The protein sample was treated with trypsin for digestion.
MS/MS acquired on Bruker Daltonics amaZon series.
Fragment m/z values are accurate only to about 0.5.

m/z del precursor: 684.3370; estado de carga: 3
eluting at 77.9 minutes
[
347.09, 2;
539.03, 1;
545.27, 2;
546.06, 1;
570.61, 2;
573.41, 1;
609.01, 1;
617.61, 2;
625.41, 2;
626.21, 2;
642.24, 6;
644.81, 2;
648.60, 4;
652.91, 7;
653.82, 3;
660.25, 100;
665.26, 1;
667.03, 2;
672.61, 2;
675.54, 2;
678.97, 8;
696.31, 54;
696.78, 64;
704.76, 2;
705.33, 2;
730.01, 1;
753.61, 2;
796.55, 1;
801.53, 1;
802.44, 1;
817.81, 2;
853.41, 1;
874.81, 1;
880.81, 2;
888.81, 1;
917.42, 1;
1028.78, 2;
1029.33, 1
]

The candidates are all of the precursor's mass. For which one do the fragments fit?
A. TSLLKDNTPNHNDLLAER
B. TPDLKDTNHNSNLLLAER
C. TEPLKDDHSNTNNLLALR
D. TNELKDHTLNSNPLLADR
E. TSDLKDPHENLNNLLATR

Option E, TSDLKDPHENLNNLLATR. Ion types: b and y; matched: 1 for A, 2 for B, 1 for C, 1 for D and 14 for E.

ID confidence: firm, 99%
What each peak is:
347.09	y3
642.24	b6-H2O
660.25	b6
696.78	y12++